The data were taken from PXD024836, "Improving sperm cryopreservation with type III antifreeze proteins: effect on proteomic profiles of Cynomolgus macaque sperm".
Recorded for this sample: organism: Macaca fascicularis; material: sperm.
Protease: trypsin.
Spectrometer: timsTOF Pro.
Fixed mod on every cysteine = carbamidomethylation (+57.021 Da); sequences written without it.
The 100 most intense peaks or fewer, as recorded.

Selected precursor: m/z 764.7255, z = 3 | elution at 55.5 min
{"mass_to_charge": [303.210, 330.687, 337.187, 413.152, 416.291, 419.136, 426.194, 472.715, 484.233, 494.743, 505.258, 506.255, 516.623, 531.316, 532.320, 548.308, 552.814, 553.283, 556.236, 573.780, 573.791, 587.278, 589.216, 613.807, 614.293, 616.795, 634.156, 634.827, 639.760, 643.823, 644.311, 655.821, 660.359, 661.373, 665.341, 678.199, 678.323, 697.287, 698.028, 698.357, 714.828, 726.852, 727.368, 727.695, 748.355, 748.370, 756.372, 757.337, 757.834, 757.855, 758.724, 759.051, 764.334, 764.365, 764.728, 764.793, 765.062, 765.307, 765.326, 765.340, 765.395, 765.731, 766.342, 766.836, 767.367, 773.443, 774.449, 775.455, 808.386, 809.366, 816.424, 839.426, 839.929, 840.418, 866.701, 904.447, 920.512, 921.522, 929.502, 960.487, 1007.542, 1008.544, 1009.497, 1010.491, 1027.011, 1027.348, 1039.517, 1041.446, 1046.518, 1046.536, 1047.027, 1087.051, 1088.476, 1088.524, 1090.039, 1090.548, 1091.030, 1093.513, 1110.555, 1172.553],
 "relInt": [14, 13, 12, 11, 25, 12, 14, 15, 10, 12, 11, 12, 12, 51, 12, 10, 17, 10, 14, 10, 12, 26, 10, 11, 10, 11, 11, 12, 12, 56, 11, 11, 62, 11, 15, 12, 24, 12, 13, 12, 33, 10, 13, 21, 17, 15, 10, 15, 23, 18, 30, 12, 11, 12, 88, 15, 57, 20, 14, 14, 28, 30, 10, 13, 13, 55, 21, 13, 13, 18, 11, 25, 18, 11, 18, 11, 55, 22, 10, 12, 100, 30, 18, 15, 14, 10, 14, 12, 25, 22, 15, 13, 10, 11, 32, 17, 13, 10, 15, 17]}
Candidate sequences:
#1 LSTALEHQEYISFLEDLKR (very high, 99%)
Monoisotopic mass: 2291.1798 Da; Bond coverage: 13 of 18; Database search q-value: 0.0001; Cleavage: one end was not made by the enzyme; Order not shown by the fragments: T3-A4, L5-E6, H7-E9, K18-R19
Ion assignments:
- y2, 303.210
- y3, 416.291
- y4, 531.316
- y5, 660.359
- y5²⁺, 330.687
- y6, 773.443
- y7, 920.512
- y8, 1007.542
- y13²⁺, 839.426
- y15²⁺, 960.487
- y17²⁺, 1046.536
- y18²⁺, 1090.039
- b9, 1009.497
- b9²⁺, 505.258
- b10, 1172.553
- b12-NH3²⁺, 678.323
- b14-NH3²⁺, 808.386
- prec-H2O³⁺, 758.724
- prec³⁺, 764.728
- y4 M+1, 532.320
- prec³⁺ M+1, 765.062
- y6 M+1, 774.449
- y6 M+2, 775.455
- y13²⁺ M+1, 839.929
- y7 M+1, 921.522
- y8 M+1, 1008.544
- y18²⁺ M+1, 1090.548